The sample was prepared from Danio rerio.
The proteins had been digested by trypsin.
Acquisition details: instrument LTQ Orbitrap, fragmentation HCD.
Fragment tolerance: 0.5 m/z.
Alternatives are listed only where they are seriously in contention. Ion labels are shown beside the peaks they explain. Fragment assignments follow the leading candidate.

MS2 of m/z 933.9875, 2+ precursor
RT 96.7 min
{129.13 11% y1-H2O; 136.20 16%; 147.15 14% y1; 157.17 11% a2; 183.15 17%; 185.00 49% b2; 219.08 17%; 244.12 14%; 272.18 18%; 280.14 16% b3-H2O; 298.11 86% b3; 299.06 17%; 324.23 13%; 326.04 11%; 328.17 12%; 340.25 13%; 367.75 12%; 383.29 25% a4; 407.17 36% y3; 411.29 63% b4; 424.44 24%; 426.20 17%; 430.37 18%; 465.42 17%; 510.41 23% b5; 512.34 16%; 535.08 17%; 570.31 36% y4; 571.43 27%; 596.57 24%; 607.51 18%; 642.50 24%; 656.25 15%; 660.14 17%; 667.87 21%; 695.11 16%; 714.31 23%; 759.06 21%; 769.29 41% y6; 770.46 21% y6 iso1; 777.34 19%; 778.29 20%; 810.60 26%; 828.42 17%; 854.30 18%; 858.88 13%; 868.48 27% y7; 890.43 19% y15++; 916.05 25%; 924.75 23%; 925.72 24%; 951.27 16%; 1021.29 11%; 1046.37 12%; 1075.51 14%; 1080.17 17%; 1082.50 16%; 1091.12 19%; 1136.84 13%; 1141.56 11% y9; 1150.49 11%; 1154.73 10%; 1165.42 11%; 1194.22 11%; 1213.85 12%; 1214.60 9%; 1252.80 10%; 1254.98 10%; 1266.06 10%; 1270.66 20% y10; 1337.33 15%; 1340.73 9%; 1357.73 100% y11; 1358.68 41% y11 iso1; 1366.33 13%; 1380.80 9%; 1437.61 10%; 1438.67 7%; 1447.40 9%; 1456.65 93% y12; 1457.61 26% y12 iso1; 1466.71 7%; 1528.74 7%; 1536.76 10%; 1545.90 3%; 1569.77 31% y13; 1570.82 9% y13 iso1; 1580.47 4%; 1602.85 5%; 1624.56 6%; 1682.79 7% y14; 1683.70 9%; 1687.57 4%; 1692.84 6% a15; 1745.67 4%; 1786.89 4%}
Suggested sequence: SPILVSEC[+57.0215]IVAQYPYK
Conf.: confident, 99%
Mods: carbamidomethylation on C8
Formula: C86H135N19O25S
Calculated monoisotopic mass: 1865.9597 Da
Error: +0.4 ppm
Intensity explained: 45%
Bonds covered: 12 of 15
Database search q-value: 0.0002
Taxon: Danio rerio
Stretches of unproven order: C8-I9, A11-Q12, P14-Y15